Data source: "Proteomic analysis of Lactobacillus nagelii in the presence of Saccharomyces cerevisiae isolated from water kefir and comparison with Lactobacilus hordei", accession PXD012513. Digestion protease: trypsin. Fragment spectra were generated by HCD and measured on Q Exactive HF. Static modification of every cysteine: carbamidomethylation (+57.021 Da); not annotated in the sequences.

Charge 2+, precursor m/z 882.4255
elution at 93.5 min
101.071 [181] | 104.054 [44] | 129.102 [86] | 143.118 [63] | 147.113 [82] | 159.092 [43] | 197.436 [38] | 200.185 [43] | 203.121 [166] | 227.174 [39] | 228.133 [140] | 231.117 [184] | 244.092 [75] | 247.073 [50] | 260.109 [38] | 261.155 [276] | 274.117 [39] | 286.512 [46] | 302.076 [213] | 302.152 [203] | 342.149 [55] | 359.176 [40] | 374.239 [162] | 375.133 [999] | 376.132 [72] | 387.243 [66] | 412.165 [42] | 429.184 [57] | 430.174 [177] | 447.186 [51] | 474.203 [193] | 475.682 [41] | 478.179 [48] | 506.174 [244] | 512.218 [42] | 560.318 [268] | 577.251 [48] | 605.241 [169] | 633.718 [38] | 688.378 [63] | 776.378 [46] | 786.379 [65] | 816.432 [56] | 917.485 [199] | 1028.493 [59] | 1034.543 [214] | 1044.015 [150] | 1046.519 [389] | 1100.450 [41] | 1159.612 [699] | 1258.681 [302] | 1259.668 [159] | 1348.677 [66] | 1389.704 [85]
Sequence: [+42.0106]-MDQM[+15.9949]VLATQQWLNK - 85%; else [+42.0106]-M[+15.9949]DQMVLATQQWLNK - 10%
Mods: acetylation on the N-terminus and oxidation on M4 | Elemental formula: C76H122N20O24S2 | Theoretical neutral mass: 1762.8382 Da | Precursor mass error: -1.0 ppm | Matched intensity: 20% | Measured neutral mass: 1762.836 Da
Peak annotations for the leading candidate:
y1 147.113
y2 261.155
y3 374.239
y4 560.318
y5 688.378
y6 816.432
y7 917.485
y1-18 129.102
imm. Q 101.071
imm. M 104.054
imm. W 159.092